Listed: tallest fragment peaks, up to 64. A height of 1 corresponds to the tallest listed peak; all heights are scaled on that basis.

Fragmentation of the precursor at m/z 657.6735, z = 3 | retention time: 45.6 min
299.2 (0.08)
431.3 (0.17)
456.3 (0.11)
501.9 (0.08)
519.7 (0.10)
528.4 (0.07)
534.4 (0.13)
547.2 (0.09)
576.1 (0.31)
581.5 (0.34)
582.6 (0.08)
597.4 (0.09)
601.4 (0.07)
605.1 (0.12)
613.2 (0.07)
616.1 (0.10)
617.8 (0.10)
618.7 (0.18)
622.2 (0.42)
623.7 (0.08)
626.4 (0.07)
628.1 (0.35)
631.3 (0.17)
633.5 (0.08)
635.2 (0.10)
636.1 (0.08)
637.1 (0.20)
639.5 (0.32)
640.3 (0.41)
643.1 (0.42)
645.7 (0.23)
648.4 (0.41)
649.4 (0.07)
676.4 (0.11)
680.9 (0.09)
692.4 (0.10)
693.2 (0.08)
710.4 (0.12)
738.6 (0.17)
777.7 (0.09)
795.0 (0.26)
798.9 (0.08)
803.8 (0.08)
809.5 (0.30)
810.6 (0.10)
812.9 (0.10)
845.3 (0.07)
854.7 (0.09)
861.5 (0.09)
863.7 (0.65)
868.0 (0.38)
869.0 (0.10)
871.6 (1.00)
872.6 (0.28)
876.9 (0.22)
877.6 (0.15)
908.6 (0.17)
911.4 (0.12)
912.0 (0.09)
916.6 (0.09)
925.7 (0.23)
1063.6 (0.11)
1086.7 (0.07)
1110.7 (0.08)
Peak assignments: 299.2 b5++; 431.3 y8++; 547.2 y5; 576.1 y16+++; 581.5 y11++; 597.4 b5; 605.1 y17+++; 628.1 b17+++; 631.3 y12++; 639.5 b12-H2O++; 648.4 b12++; 676.4 y6; 692.4 b6-H2O; 710.4 b6; 738.6 y14++; 777.7 b14++; 795.0 y15++; 803.8 b15-H2O++; 809.5 b7; 810.6 b7 isotope; 812.9 b15++; 861.5 y8; 863.7 y16++; 868.0 b16-H2O++; 876.9 b16++; 908.6 b8; 1063.6 y10; 1110.7 b10
Putative IDs:
- [+57.0215]-TSHITIVVSDGKEEAKEA 40%
- TSH[+57.0215]ITIVVSDGKEEAKEA 20%
Same sequence; the site is what is uncertain.

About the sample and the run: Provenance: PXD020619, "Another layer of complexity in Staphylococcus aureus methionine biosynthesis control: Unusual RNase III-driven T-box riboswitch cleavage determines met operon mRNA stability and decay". Source species: Staphylococcus aureus subsp. aureus str. Newman. Sample conditions: strain: Newman; material: cells; medium: chemically defined medium without methionine; treatment: methionine addition after methionine deprivation; dose: 10 mM methionine; time: 60 min after methionine addition; method: Orbitrap Elite, label-free. The proteins had been digested by trypsin. Ion dissociation was performed by CID. Fragments were measured at unit resolution, so match them within 0.5 m/z.